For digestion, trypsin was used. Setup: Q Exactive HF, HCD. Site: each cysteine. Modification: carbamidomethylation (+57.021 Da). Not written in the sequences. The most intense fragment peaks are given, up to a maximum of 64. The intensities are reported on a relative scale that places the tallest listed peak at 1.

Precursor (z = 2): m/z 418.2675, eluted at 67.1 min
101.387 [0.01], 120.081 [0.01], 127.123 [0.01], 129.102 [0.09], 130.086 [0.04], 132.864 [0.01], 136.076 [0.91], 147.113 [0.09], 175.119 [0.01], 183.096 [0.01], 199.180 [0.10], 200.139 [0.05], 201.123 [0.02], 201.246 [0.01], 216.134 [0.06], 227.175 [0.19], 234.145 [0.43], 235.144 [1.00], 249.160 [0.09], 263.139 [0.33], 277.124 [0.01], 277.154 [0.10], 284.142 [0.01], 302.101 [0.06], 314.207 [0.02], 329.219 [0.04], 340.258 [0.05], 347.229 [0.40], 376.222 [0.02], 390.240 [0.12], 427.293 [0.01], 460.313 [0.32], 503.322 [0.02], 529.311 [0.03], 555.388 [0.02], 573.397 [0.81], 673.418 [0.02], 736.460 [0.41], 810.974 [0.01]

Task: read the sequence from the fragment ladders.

Precursor neutral mass is 834.520 Da (m/z 418.2675, charge state 2+).

y series, C-terminal end first, starting from the mass of water plus a proton (19.018):
y1 147.113: +128.095 = K
y2 234.145: +87.032 = S
y3 347.229: +113.084 = L/I
y4 460.313: +113.084 = L/I
y5 573.397: +113.084 = L/I
y6 736.460: +163.063 = Y
Remaining mass between the last y ion and MH+: 99.07 = V

For the b series, read from the N-terminus and start from a proton (1.007):
b2 263.139: +262.132 = a gap, perhaps V + Y
b3 376.222: +113.083 = L/I

The match is VYIILSK (calculated mass 834.521 Da). Note that the steps do not separate L from I.

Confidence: 99%
Peak labels:
m/z 129.102: y1-H2O
m/z 130.086: y1-NH3
m/z 136.076: Y immonium
m/z 147.113: y1
m/z 199.180: internal-II-CO
m/z 201.123: internal-LS
m/z 216.134: y2-H2O
m/z 227.175: internal-II
m/z 234.145: y2
m/z 235.144: a2
m/z 249.160: internal-YI-CO
m/z 263.139: b2
m/z 277.154: internal-YI
m/z 314.207: internal-ILS
m/z 329.219: y3-H2O
m/z 340.258: internal-IIL
m/z 347.229: y3
m/z 376.222: b3
m/z 390.240: internal-YII
m/z 427.293: internal-IILS
m/z 460.313: y4
m/z 503.322: internal-YIIL
m/z 555.388: y5-H2O
m/z 573.397: y5
m/z 736.460: y6